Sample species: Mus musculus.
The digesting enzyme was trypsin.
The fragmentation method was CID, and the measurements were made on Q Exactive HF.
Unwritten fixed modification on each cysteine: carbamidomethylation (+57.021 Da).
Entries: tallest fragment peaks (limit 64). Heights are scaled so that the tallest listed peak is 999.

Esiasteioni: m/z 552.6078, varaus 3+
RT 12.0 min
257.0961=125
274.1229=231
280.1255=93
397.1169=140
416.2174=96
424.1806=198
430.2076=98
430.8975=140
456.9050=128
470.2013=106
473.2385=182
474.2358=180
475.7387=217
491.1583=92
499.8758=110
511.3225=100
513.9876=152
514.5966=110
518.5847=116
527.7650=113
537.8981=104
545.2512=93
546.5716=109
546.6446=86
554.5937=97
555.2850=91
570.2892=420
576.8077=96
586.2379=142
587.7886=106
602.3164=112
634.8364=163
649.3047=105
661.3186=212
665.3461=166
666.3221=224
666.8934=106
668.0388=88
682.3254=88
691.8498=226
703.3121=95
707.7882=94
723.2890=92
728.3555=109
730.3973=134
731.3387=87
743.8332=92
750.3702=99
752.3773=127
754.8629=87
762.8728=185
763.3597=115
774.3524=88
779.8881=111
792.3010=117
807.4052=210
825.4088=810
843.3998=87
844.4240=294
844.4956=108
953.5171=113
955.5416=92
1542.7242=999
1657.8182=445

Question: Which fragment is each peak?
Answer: y4 416.22 | y5 473.24 | y6 570.29 | y8 728.36 | y9 825.41 | y10 953.52 | y14^2+ 691.85 | y15 1542.72 | b2 274.12 | b6 703.31 | y9-H2O 807.41 | y15-H2O^2+ 762.87 | y15-NH3^2+ 763.36 | b5-H2O 586.24 | PGPGD internal 424.18 | CDSQ internal 491.16

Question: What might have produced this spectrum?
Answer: LCDSQVKPSAPGPGDK
Probability: 99%

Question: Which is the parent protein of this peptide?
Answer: Ubiquitin carboxyl-terminal hydrolase 54 (Usp54, Q8BL06), residues 1218 to 1233.

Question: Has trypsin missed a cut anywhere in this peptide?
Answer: No, none.

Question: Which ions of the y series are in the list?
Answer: y4, y5, y6, y8, y9, y10, y14 and y15.